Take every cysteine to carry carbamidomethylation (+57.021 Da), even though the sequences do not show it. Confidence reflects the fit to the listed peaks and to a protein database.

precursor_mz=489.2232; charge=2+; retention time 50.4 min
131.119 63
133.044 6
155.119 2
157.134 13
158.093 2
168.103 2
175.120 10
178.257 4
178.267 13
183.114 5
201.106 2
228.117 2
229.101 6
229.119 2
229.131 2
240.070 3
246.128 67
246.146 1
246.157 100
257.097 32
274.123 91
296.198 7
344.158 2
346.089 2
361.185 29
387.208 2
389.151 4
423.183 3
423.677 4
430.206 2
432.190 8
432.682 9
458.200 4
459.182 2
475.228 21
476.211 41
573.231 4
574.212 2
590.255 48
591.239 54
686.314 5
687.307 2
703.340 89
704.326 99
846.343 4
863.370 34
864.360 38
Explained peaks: y1 at 175.120; y2 at 246.157; y3 at 361.185; y4 at 476.211; y5 at 591.239; y6 at 704.326; y7 at 864.360; y7^2 at 432.682; b2 at 274.123; b3 at 387.208; y1-NH3 at 158.093; y2-NH3 at 229.131; y3-NH3 at 344.158; y4-H2O at 458.200; y4-NH3 at 459.182; y5-H2O at 573.231; y5-NH3 at 574.212; y6-H2O at 686.314; y7-H2O at 846.343; y7-H2O^2 at 423.677; a2 at 246.128; ID internal at 229.119; DN[+0.9840]D internal at 346.089; CID internal at 389.151; immonium C(cam) at 133.044
Matches:
#1 LCIDN[+0.9840]DAR (98%)
Calculated mass: 976.4284 Da
Mass error: +3.5 ppm
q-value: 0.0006
From protein: Hypothetical conserved protein (RHE_PA00136, Q2K2M2)
Species: Rhizobium etli
Precursor neutral mass: 976.432 Da
Order taken from the database: none

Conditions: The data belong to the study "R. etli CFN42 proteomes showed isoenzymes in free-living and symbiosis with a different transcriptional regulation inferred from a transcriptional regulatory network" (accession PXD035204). Species of origin: Rhizobium etli CFN 42. Digest: trypsin. These are HCD spectra acquired on LTQ.